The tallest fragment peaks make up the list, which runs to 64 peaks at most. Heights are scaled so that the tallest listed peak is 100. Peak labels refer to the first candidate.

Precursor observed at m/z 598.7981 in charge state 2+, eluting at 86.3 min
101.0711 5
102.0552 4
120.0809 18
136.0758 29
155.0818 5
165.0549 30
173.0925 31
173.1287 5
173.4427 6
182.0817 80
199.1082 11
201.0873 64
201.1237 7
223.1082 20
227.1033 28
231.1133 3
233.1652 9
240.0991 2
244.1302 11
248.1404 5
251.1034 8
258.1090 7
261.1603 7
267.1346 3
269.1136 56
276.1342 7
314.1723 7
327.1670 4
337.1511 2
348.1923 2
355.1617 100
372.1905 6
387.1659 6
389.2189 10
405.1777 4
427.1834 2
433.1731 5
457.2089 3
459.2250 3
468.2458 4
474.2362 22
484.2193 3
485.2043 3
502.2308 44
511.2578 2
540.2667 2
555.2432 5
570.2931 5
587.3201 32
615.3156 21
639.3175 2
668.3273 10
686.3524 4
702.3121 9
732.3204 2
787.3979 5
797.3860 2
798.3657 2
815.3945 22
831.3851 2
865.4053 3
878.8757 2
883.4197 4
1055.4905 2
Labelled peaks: [(101.0711, "Q immonium"), (102.0552, "E immonium"), (120.0809, "F immonium"), (136.0758, "Y immonium"), (173.0925, "a_2"), (173.1287, "int. LS-CO"), (182.0817, "y_1"), (199.1082, "int. PE-CO"), (201.0873, "b_2"), (201.1237, "int. LS"), (227.1033, "int. PE"), (233.1652, "int. FL-CO"), (240.0991, "int. EQ-H2O"), (248.1404, "int. QF-CO"), (251.1034, "y_2-H2O"), (258.1090, "int. EQ"), (261.1603, "int. FL"), (269.1136, "y_2"), (276.1342, "int. QF"), (314.1723, "b_3"), (337.1511, "int. PEQ-H2O"), (348.1923, "int. FLS"), (355.1617, "int. PEQ"), (387.1659, "int. EQF-H2O"), (389.2189, "int. QFL"), (405.1777, "int. EQF"), (468.2458, "int. IPEQ"), (502.2308, "int. PEQF"), (511.2578, "y_4-H2O"), (540.2667, "b_5"), (615.3156, "int. PEQFL"), (639.3175, "y_5-H2O"), (668.3273, "b_6"), (787.3979, "a_7"), (797.3860, "b_7-H2O"), (798.3657, "b_7-NH3"), (815.3945, "b_7"), (865.4053, "y_7-H2O"), (883.4197, "y_7")]
Best candidate: AEIPEQFLSY (prob. 99%)
PTMs: none | Monoisotopic mass: 1195.5761 Da | Protein: Copine-8 (CPNE8, Q86YQ8) | Protein positions: 529-538 | Species: Homo sapiens | Order not shown by the fragments: A1-E2, P4-E5

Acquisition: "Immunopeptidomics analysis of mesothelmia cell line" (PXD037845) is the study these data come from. The biological source of the sample is Homo sapiens. Digestion: none; peptides measured without protease treatment. Recorded on Orbitrap Fusion.